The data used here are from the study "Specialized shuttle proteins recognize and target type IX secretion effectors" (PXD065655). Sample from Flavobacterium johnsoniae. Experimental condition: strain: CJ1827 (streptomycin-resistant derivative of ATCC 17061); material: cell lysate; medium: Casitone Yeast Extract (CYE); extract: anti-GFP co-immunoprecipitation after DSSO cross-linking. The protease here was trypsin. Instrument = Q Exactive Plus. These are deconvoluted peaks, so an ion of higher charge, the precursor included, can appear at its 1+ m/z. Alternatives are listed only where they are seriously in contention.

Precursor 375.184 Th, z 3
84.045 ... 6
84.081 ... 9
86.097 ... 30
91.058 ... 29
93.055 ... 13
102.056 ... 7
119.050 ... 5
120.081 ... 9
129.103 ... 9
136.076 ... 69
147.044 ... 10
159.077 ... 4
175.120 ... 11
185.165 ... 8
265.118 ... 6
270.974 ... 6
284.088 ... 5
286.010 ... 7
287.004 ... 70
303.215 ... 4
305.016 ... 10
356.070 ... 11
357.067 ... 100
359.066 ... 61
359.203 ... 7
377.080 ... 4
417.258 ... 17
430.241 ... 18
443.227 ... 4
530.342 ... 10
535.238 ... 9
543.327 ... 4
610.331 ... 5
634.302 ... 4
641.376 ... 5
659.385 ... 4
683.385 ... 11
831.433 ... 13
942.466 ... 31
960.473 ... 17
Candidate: YED[Carbamidomethyl]EINKR
How sure: 65%
Close rivals: YEDE[Carbamidomethyl]INKR, 5%; anything else, 30%
Observed mass: 1122.530 Da
Interpreted peaks for the first candidate: immonium E-H2O = 84.045; immonium K-NH3 = 84.081; immonium L/I = 86.097; immonium E = 102.056; immonium Y = 136.076; y1 = 175.120; a2 = 265.118; y2 = 303.215; y3 = 417.258; y4 = 530.342; y5-H2O = 641.376; y5 = 659.385; y6 = 831.433; y7-H2O = 942.466; y7 = 960.473